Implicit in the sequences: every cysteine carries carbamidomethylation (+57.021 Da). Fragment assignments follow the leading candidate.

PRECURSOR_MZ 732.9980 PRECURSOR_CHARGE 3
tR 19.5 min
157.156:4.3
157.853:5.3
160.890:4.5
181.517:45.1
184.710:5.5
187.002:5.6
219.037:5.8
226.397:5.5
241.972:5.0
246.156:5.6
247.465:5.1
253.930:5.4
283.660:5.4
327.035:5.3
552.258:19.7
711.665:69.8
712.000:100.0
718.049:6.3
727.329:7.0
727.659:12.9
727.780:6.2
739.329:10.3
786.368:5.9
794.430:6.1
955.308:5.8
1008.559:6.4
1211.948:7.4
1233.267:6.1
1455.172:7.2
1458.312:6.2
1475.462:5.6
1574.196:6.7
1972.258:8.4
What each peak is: 246.156: y_2 +AR, 552.258: b_9++, 739.329: b_13++, 711.665: parent-CH4SO+++, 727.329: parent-NH3+++, 712.000: parent-CH4SO+++ iso1, 727.659: parent-NH3+++ iso1
Suggested sequence: RCSSLMRPDGSTEPM(+15.99)TEAR
Reliability: about even, 60%
Competing matches: anything else (about even, 40%)
Precursor neutral mass: 2195.972 Da

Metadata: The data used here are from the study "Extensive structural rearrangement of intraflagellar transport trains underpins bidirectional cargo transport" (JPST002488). Material from Chlamydomonas reinhardtii was analysed. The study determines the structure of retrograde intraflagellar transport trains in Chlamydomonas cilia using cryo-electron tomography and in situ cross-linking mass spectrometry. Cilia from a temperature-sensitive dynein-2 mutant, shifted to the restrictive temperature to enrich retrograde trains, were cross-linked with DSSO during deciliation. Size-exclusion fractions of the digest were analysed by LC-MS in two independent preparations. Enzyme used for proteolysis: trypsin. MS instrument: Orbitrap Eclipse.